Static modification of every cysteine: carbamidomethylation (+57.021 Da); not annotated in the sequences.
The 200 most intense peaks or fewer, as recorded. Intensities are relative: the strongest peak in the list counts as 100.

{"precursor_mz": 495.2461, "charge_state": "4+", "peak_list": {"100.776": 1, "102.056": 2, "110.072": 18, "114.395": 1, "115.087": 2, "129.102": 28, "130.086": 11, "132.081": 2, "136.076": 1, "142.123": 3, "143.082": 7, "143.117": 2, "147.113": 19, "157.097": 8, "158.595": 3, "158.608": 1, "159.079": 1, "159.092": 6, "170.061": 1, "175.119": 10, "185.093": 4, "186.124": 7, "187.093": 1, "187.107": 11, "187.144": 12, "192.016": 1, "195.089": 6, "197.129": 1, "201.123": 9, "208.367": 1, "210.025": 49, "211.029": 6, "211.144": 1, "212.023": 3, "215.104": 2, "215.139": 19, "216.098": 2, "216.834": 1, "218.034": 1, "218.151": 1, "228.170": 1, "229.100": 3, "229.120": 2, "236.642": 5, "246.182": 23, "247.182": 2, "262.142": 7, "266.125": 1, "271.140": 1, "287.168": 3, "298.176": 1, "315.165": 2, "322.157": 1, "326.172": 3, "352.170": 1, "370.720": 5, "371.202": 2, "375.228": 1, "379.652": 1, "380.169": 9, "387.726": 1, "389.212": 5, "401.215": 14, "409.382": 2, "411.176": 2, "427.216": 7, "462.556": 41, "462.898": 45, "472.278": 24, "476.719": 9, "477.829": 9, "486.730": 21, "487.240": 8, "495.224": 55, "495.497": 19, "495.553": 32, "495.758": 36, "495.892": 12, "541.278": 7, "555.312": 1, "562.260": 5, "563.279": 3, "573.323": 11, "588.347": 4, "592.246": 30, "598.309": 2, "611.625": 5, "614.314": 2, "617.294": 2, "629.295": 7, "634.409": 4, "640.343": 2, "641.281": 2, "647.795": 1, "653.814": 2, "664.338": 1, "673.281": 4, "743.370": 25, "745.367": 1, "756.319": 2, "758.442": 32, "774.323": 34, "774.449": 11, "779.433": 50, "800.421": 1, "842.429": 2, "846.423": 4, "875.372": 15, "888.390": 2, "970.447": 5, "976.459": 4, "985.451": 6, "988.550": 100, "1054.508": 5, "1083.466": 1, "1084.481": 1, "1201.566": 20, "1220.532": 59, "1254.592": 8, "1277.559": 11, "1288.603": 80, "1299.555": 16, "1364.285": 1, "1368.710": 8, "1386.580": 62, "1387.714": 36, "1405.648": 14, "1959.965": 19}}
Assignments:
147.113	y1
262.142	y2
375.228	y3
472.278	y4
236.642	y4++
573.323	y5
287.168	y5++
758.442	y7
614.314	y17+++
195.089	b2
266.125	b3
380.169	b4
592.246	b6
976.459	b9
1220.532	b11
1277.559	b12
1405.648	b13
129.102	y1-H2O
130.086	y1-NH3
555.312	y5-H2O
370.720	y7-H2O++
1368.710	y12-H2O
326.172	int. PDL
102.056	imm E
110.072	imm H
What it could be:
* HGANPDLRDEDGKTPLDK (near certain)
Elemental formula: C82H132N26O31
Share of listed intensity explained: 22%
Cleavages seen: 13 of 17
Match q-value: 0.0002
Source protein: E3 ubiquitin-protein ligase HECTD1 (HECTD1, Q9ULT8)
Taxon: Homo sapiens
Measured neutral mass: 1976.955 Da

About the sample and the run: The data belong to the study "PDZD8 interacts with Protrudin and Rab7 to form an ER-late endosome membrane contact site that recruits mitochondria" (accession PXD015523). The sample was prepared from Homo sapiens. Conditions of this sample: strain: HCT116; material: cells; treatment: DSP crosslinking; extract: immunoprecipitation, on-bead tryptic digest. enzyme=trypsin. The mass spectrometer was Q Exactive Plus. Fragment m/z values are singly charged equivalents where a charge could be assigned, and as recorded otherwise.